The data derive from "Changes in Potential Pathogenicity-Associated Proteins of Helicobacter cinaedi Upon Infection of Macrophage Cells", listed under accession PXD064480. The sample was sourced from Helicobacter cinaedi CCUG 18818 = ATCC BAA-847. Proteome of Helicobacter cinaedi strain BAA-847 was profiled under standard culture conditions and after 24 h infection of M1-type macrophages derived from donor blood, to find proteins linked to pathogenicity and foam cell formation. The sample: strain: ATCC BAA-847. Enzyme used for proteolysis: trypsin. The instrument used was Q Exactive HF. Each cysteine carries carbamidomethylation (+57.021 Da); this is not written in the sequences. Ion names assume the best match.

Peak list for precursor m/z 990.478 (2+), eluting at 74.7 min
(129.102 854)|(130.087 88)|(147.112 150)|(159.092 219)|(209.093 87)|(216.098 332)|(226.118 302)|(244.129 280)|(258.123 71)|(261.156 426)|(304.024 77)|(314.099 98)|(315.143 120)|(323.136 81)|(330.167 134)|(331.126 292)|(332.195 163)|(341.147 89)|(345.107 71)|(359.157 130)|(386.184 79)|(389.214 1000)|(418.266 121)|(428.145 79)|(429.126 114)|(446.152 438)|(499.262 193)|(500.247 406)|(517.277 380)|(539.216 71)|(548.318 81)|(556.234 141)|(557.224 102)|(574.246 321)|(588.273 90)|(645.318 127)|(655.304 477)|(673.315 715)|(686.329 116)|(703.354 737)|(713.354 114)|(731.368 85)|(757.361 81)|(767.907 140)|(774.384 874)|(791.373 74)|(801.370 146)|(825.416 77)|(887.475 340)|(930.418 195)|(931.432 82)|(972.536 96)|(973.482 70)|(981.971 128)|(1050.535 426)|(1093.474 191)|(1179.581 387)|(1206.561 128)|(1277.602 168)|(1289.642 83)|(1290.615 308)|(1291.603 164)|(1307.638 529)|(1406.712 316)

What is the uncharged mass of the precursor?
1978.941 Da = 2 × (m/z − 1.00728).

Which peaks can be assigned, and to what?
| m/z | ion |
|---|---|
| 147.112 | y1 |
| 261.156 | y2 |
| 332.195 | y3 |
| 389.214 | y4 |
| 517.277 | y5 |
| 703.354 | y6 |
| 774.384 | y7 |
| 887.475 | y8 |
| 1050.535 | y9 |
| 1179.581 | y10 |
| 1307.638 | y11 |
| 1406.712 | y12 |
| 767.907 | y13++ |
| 825.416 | y14++ |
| 216.098 | b2 |
| 331.126 | b3 |
| 446.152 | b4 |
| 574.246 | b5 |
| 673.315 | b6 |
| 801.370 | b7 |
| 930.418 | b8 |
| 1093.474 | b9 |
| 1206.561 | b10 |
| 1277.602 | b11 |
| 129.102 | y1-H2O |
| 130.087 | y1-NH3 |
| 244.129 | y2-NH3 |
| 500.247 | y5-NH3 |
| 686.329 | y6-NH3 |
| 757.361 | y7-NH3 |
| 1289.642 | y11-H2O |
| 1290.615 | y11-NH3 |
| 645.318 | y11-H2O++ |
| 931.432 | y16-NH3++ |
| 314.099 | b3-NH3 |
| 428.145 | b4-H2O |
| 429.126 | b4-NH3 |
| 556.234 | b5-H2O |
| 557.224 | b5-NH3 |
| 655.304 | b6-H2O |
| 981.971 | precursor-NH3++ |
| 258.123 | internal AW |
| 315.143 | internal WQ |
| 345.107 | internal NDD |
| 359.157 | internal DDK |
| 386.184 | internal AWQ |
| 159.092 | immonium W |

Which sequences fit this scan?
TNDDKVQEYIAWQGANK (0.99)

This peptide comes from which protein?
LUD domain-containing protein (HCBAA847_0304, A0AAI8MKY9), residues 33 to 49; the same sequence is also encoded elsewhere (other genes: 1).

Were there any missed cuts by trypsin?
Missed cleavages: 1; C-terminal to K5.

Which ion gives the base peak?
m/z 389.214: y4, the last 4 residues (GANK), charge 1+.